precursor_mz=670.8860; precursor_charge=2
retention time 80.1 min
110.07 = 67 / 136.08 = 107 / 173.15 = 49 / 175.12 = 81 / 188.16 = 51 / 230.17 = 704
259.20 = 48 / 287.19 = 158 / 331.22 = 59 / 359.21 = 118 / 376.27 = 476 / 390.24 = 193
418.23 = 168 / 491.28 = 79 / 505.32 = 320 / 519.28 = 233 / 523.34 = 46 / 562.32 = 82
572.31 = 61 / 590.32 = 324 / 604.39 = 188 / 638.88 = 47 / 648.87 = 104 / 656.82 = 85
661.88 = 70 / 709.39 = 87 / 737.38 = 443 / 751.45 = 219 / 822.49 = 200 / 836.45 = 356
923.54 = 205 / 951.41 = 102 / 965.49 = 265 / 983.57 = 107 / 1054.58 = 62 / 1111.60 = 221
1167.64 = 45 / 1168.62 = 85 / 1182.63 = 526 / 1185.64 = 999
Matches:
#1 (+229.16)-GMTAFVEK(+229.16) [0.99]
Mods: a TMT 6/10/11-plex tag on the N-terminus and a TMT 6/10/11-plex tag on K8
Elemental formula: C55[13C]8H103N11[15N]2O16S
Precursor error: -0.1 ppm
Bond coverage: 7 of 7
Neutral mass: 1339.757 Da
Specificity: one end was not made by the enzyme
Order not shown by the fragments: none
Fragment ions: 230.17 -> intact tag, 259.20 -> a1, 287.19 -> b1, 376.27 -> y1, 390.24 -> a2, 418.23 -> b2, 491.28 -> a3, 505.32 -> y2, 519.28 -> b3, 562.32 -> a4, 572.31 -> b4-H2O, 590.32 -> b4, 604.39 -> y3, 661.88 -> parent-H2O++, 709.39 -> a5, 737.38 -> b5, 751.45 -> y4, 822.49 -> y5, 836.45 -> b6, 923.54 -> y6, 965.49 -> b7, 1054.58 -> y7

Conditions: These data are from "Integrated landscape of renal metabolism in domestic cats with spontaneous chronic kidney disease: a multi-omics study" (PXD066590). Taxon: Felis catus. Sample conditions: material: kidney cortex. The protein sample was treated with trypsin for digestion. Data were collected on Orbitrap Fusion Lumos.